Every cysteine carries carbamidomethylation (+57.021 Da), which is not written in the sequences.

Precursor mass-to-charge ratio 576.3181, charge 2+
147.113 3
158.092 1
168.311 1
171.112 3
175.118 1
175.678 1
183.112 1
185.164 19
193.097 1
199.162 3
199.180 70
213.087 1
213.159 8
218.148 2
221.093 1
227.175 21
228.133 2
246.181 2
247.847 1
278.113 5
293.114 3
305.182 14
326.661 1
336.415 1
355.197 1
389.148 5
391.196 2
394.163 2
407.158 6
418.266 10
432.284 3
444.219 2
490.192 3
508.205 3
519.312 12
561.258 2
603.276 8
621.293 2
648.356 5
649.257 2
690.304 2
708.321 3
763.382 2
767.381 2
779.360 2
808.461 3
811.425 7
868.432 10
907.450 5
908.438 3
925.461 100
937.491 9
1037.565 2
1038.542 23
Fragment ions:
- 925.461: y9
- 199.180: a2
- 1038.542: y10
- 227.175: b2
- 305.182: y3
- 519.312: y5
- 868.432: y8
- 418.266: y4
- 811.425: y7
- 407.158: int(GGYE)
- 648.356: y6
- 907.450: y9-18
- 278.113: int(GGY)
- 147.113: y1
- 908.438: y9-17
- 293.114: int(YE)
- 171.112: int(LG)
- 218.148: y2
- 228.133: int(LGG)
- 394.163: int(YET)
- 391.196: int(LGGY)
- 193.097: int(GY-28)
- 221.093: int(GY)
Potential peptides:
#1 ILGGYETLSAK (firm, 99%)
Mods: none | Mass error: -1.5 ppm | Matched intensity: 76% | Backbone bonds with an ion: 10 of 10 | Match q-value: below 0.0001 | Species: Bdellovibrio bacteriovorus | Precursor neutral mass: 1150.622 Da

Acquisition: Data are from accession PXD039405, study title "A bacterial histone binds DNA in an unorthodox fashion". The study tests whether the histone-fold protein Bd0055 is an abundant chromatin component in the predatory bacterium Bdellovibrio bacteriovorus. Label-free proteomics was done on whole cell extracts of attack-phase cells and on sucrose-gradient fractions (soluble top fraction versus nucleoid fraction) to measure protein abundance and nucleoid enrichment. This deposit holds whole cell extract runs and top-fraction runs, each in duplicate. Sample details: organism: Bdellovibrio bacteriovorus; material: cells; extract: whole cell extract; method: Q Exactive, HCD, 120 min gradient. Cleaved with trypsin. Frag. method: HCD.